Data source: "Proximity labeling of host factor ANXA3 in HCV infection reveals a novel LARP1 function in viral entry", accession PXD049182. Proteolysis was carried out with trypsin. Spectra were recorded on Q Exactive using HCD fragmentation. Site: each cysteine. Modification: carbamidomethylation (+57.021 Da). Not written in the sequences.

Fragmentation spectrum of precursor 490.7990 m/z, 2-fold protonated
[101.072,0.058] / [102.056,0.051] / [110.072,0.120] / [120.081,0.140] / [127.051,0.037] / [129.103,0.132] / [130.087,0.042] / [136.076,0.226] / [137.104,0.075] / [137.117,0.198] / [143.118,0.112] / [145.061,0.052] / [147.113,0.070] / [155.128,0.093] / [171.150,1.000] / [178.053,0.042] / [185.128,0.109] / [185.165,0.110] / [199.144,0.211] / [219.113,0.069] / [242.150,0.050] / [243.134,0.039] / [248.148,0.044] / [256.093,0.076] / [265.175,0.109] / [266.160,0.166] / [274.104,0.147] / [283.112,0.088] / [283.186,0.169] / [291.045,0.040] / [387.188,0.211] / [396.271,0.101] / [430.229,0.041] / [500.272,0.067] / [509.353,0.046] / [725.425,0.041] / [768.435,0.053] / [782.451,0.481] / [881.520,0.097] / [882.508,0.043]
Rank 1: VVGSELIQK[Label:13C(6)15N(2)] 99%
PTMs: a heavy SILAC label on K9
Chemical formula: C37[13C]6H77N9[15N]2O14
Monoisotopic mass: 979.5793 Da
Precursor error: +4.2 ppm
Matched intensity: 68%
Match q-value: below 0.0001
Protein match: 26S proteasome regulatory subunit 4 (PSMC1, P62191)
Residues: 250-258
Measured neutral mass: 979.583 Da
Peak labels:
171.150  a2
782.451  y7
199.144  b2
387.188  int GSEL
137.117  y1-H2O
283.186  y2
266.160  y2-NH3
274.104  int GSE
265.175  y2-H2O
396.271  y3
881.520  y8
155.128  y1
256.093  int GSE-H2O
101.072  Q immonium
145.061  int GS
102.056  E immonium
242.150  int IQ
509.353  y4
725.425  y6
243.134  int EL
127.051  int GS-H2O